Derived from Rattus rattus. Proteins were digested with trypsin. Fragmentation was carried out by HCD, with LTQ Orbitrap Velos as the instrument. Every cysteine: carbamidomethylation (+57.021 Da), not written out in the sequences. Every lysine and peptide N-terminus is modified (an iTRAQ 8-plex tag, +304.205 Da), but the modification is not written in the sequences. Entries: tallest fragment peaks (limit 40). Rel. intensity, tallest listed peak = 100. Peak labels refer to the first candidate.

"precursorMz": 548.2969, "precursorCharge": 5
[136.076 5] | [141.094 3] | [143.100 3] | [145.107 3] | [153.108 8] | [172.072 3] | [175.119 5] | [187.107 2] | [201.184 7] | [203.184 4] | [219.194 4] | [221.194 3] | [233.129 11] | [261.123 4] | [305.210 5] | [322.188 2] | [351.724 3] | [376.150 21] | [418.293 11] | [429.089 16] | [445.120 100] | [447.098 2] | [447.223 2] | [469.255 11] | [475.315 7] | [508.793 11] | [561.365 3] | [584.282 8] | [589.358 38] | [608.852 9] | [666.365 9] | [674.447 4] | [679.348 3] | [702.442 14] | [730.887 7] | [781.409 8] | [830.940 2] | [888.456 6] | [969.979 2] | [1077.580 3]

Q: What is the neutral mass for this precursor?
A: By the relation M = (m/z − 1.00728) × 5, M is 2736.448 Da.

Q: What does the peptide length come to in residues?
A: Residues: 18.

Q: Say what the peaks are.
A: 175.12 (y1+); 322.19 (y2+); 469.26 (y3+); 584.28 (y4+); 508.79 (y5++); 608.85 (y7++); 666.37 (y8++); 730.89 (y9++); 781.41 (y10++); 830.94 (y11++); 888.46 (y12++); 969.98 (y13++); 679.35 (y14+++); 418.29 (b1+); 475.32 (b2+); 589.36 (b3+); 702.44 (b4+); 1077.58 (b7+); 561.37 (a3+); 674.45 (a4+); 172.07 (int. GN); 233.13 (int. PY-CO); 261.12 (int. PY); 376.15 (int. PYD); 136.08 (immonium Y); 305.21 (tag ion)

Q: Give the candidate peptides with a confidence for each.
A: {"LGNLPYDVTEDSIKDFFR": 0.99}